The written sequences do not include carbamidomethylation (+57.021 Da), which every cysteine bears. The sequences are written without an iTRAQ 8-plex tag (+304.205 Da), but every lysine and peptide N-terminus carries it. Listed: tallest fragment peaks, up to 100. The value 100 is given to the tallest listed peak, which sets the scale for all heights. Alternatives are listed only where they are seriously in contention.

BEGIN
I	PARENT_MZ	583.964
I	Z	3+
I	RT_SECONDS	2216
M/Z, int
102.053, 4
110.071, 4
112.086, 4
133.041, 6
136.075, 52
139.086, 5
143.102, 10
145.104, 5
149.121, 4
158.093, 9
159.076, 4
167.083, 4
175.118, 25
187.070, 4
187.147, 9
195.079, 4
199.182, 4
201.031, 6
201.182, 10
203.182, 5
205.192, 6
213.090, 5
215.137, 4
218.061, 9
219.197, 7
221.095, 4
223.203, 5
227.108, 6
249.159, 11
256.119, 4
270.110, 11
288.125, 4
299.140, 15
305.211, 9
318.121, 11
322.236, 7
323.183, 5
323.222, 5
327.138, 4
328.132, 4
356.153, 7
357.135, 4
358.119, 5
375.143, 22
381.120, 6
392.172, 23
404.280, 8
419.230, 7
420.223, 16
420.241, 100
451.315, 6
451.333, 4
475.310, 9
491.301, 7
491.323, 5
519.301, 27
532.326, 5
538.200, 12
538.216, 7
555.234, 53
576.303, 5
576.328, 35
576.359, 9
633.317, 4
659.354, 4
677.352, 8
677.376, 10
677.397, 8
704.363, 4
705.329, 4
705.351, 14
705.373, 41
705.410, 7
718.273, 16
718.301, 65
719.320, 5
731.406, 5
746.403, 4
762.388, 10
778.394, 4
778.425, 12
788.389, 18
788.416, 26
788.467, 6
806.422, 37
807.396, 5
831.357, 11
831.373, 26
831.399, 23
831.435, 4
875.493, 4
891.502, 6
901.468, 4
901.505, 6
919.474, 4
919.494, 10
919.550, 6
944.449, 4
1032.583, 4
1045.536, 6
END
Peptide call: DVGETLLYYGCR
Chance of being right: 0.99
Competing matches: nothing close
PTMs: only the fixed ones; Molecular formula: C70[13C]7H120N19[15N]O24S; Theoretical neutral mass: 1748.8710 Da; Share of listed intensity explained: 59%; Bond coverage: 10 of 11; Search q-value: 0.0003; Protein match: NADPH--cytochrome P450 reductase (POR, A0ABI7WFJ3); Protein positions: 678-689; Taxon: Felis catus; Neutral mass: 1748.870 Da; Order taken from the database: G10-C11
Marked peaks: Imm-E (102.05); Imm-R-NH3 (112.09); Imm-C(cam) (133.04); Imm-Y (136.08); y1-NH3 (158.09); int. GE-CO (159.08); y1 (175.12); int. GE (187.07); int. TL (215.14); whole tag (305.21); y2-NH3 (318.12); y3-NH3 (375.14); int. YGC (381.12); y3 (392.17); b1 (420.24); b2 (519.30); y4-NH3 (538.20); y4 (555.23); b3 (576.33); a4 (677.38); b4 (705.37); y5 (718.30); a5 (778.43); b5-H2O (788.42); b5 (806.42); y6 (831.37); a6 (891.50); b6-H2O (901.51); b6 (919.49); y7 (944.45); b7 (1032.58)

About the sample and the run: Taxon: Felis catus. Sample details: time: 7 days post-infection. Cleavage enzyme: trypsin. Data were collected on TripleTOF 5600.